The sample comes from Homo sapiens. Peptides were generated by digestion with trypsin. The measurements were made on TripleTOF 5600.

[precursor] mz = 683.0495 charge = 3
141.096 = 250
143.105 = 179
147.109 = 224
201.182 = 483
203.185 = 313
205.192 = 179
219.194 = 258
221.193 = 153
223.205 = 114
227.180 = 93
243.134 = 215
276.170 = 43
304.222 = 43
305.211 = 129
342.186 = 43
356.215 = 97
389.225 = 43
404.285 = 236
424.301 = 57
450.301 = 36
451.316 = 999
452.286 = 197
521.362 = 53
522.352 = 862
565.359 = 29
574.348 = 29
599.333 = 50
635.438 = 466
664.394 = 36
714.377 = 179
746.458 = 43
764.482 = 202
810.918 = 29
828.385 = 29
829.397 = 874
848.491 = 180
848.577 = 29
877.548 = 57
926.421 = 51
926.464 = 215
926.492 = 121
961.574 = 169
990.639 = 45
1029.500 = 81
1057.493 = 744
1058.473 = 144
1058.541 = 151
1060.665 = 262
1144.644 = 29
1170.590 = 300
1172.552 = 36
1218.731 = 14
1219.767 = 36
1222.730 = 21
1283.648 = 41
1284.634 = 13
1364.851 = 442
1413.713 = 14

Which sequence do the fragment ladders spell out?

For the precursor at m/z 683.0495 in charge state 3+, the neutral mass is 2046.127 Da.

y ions read from the C-terminal end; the starting point is water plus a proton (19.018):
y1 451.316: +432.298 = K(+304.21)
y2 522.352: +71.036 = A
y3 635.438: +113.086 = L/I
y4 764.482: +129.044 = E
y6 990.639: +226.157 = a mass that would fit L/I + L/I
y8 1218.731: +228.092 = a gap consistent with D + L/I, or E + V, or M + P, or N + N
Last y -> MH+ (whole peptide): 828.40 = a gap, left open

Beginning at a proton (1.007), read the b ions from the N-terminus:
b1 452.286: +451.279 = F with the terminal +304.21
b3 714.377: +262.091 = a gap consistent with C(+45.99) + L/I, or D + F, or M + M
b4 829.397: +115.020 = D
b5 926.464: +97.067 = P
b6 1057.493: +131.029 = M
b7 1170.590: +113.097 = L/I

Across the two ladders, b 1170.590 to the complement of y 764.482: 113.07 = L/I

Putting the steps together: (+304.21)-F(262.091 Da)DPMLLELAK(+304.21). This is not a full sequence. Read L as L or I.

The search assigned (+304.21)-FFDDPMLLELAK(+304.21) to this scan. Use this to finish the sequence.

- FD: calculated 262.095, observed 262.091
Peptide mass: 2046.132 Da (calculated).

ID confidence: very strong, 99%
Marked peaks: 243.134 int. LE, 305.211 intact tag, 342.186 int. PML, 356.215 int. LLE, 451.316 y1, 452.286 b1, 522.352 y2, 635.438 y3, 714.377 b3, 746.458 y4-H2O, 764.482 y4, 829.397 b4, 926.464 b5, 990.639 y6, 1029.500 a6, 1057.493 b6, 1170.590 b7, 1218.731 y8, 1283.648 b8